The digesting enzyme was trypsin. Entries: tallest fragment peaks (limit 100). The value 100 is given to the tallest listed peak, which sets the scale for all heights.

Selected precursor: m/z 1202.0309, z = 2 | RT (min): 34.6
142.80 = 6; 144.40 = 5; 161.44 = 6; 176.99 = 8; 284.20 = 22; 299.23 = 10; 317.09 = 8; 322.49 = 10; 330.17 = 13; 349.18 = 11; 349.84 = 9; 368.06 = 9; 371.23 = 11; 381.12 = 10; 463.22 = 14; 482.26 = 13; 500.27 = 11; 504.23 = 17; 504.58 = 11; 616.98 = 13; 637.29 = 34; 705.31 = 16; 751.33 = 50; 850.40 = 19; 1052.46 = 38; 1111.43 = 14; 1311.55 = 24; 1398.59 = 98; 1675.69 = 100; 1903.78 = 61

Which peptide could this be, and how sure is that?
GIISELDGGYSDGSSDVNSSNSSR
ID confidence: confident

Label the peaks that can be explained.
284.20 b3
330.17 int ISE
349.18 y3
371.23 b4
463.22 y4
482.26 b5-H2O
500.27 b5
637.29 y6
751.33 y7
850.40 y8
1052.46 y10
1311.55 y13
1398.59 y14
1675.69 y17
1903.78 y19

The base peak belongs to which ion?
The signal at m/z 1675.69 corresponds to y17, namely the last 17 residues (GGYSDGSSDVNSSNSSR), charge 1+.